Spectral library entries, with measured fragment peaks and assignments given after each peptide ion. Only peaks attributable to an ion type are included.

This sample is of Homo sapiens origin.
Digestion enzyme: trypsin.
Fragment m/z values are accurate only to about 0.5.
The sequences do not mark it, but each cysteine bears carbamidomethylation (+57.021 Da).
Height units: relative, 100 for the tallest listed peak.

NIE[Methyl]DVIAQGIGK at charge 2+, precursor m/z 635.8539
mz:200.1 int:23 (a_2+)
mz:204.0 int:22 (y_2+)
mz:228.1 int:19 (b_2+)
mz:317.4 int:2 (y_3+)
mz:343.2 int:3 (a_3+)
mz:371.2 int:12 (b_3+)
mz:374.2 int:45 (y_4+)
mz:375.3 int:6 (y_4+ isotope)
mz:486.3 int:11 (b_4+)
mz:502.4 int:27 (y_5+)
mz:503.5 int:6 (y_5+ isotope)
mz:522.5 int:13 (y_10++)
mz:573.3 int:70 (y_6+)
mz:574.4 int:16 (y_6+ isotope)
mz:585.4 int:43 (b_5+)
mz:586.4 int:11 (b_5+ isotope)
mz:626.9 int:17 (parent-H2O++)
mz:686.4 int:76 (y_7+)
mz:687.5 int:21 (y_7+ isotope)
mz:698.3 int:40 (b_6+)
mz:699.4 int:7 (b_6+ isotope)
mz:752.4 int:10 (b_7-NH3+)
mz:769.5 int:16 (b_7+)
mz:770.4 int:4 (b_7+ isotope)
mz:785.5 int:23 (y_8+)
mz:786.5 int:6 (y_8+ isotope)
mz:880.5 int:5 (b_8-NH3+)
mz:881.4 int:3 (b_8-NH3+ isotope)
mz:897.5 int:31 (b_8+)
mz:898.5 int:9 (b_8+ isotope)
mz:900.5 int:46 (y_9+)
mz:901.6 int:13 (y_9+ isotope)
mz:954.5 int:10 (b_9+)
mz:955.5 int:2 (b_9+ isotope)
mz:1026.6 int:3 (y_10-NH3+)
mz:1043.6 int:100 (y_10+)
mz:1044.6 int:53 (y_10+ isotope)
mz:1049.7 int:3 (b_10-H2O+)
mz:1050.6 int:7 (b_10-NH3+)
mz:1067.5 int:79 (b_10+)
mz:1068.6 int:38 (b_10+ isotope)
mz:1124.7 int:7 (b_11+)
mz:1125.7 int:5 (b_11+ isotope)
Confidence: 0.90